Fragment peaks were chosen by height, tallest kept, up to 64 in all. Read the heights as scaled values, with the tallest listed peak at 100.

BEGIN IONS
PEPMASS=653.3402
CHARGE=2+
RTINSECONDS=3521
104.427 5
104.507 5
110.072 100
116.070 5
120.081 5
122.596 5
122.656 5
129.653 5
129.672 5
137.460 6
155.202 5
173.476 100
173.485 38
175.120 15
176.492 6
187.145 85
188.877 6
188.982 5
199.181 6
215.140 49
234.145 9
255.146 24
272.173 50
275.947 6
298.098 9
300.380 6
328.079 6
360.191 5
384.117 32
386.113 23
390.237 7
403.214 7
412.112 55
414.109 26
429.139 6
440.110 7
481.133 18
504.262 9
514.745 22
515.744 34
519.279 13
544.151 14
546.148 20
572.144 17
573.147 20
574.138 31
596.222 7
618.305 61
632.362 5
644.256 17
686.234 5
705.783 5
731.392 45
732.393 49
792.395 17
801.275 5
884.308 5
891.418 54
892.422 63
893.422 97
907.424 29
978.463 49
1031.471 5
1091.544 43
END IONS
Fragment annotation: 187.145 = a2, 215.140 = b2, 234.145 = y2, 390.237 = y4, 519.279 = y5, 632.362 = y6, 792.395 = y7, 907.424 = y8, 978.463 = y9, 1091.544 = y10
Best hit: TLLAN(deam)C(cam)IEGVSK
Posterior probability: 0.99
PTMs: deamidation on N5 and carbamidomethylation on C6 | Molecular formula: C55H96N14O20S | Precursor error: +1.0 ppm | Backbone bonds with an ion: 8 of 11 | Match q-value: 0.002 | Protein: Large ribosomal subunit protein uL6 (rplF, Q72CG5) | Position in protein: 70-81 | Organism: Nitratidesulfovibrio vulgaris | Order not shown by the fragments: T1-L2, G9-V10, S11-K12

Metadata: The sample material stems from Nitratidesulfovibrio vulgaris str. Hildenborough. Conditions of this sample: strain: Hildenborough DSM 644; material: whole cell pellet; treatment: no sulfamethoxazole; dose: 0 µM; medium: hydrogen, acetate, sulfate; time: day 31, late stationary phase; extract: tryptic digest of crude extract. The sample was digested using trypsin. Fragmentation by HCD; spectra measured on Orbitrap Fusion.